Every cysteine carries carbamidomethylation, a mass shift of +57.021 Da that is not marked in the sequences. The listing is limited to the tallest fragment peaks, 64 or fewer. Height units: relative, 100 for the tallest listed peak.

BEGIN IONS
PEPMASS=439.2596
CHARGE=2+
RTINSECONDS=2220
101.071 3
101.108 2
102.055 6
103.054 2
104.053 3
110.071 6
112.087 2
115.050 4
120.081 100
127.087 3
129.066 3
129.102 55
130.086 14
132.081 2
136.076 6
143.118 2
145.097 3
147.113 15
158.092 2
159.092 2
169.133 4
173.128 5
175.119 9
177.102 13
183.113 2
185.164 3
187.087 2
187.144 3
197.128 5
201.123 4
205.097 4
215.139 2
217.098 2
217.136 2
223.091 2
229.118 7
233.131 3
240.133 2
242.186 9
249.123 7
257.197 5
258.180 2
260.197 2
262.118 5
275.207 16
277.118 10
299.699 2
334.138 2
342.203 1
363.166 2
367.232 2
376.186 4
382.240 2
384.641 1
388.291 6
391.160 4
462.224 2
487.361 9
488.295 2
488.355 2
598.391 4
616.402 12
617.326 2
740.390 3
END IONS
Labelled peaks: [(147.113, "y1 +K"), (275.207, "y2 +K"), (388.291, "y3 +I"), (487.361, "y4 +V"), (616.402, "y5 +E"), (382.240, "y6²⁺ +F"), (115.050, "b2 +GG"), (262.118, "b3 +F"), (391.160, "b4 +E"), (129.102, "y1-H2O"), (130.086, "y1-NH3"), (257.197, "y2-H2O"), (258.180, "y2-NH3"), (598.391, "y5-H2O"), (299.699, "y5-H2O²⁺"), (363.166, "a4"), (177.102, "int. GF-CO"), (201.123, "int. EV-CO"), (205.097, "int. GF"), (229.118, "int. EV"), (242.186, "int. IK"), (249.123, "int. FE-CO"), (277.118, "int. FE"), (334.138, "int. GFE"), (342.203, "int. EVI"), (376.186, "int. FEV"), (101.108, "immonium K"), (102.055, "immonium E"), (120.081, "immonium F")]
Interpretation: GGFEVIKK [99%]
Elemental formula: C41H68N10O11
Calculated mass: 876.5069 Da
Precursor mass error: -2.6 ppm
Explained intensity: 77%
Cleavage: one end was not made by the enzyme

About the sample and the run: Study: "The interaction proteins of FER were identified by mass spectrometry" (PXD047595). Sample: Arabidopsis thaliana. Sample conditions: genotype: FER-GFP transgenic; treatment: FER-GFP pull-down. Digestion: trypsin. MS/MS on Q Exactive Plus, fragmentation by HCD.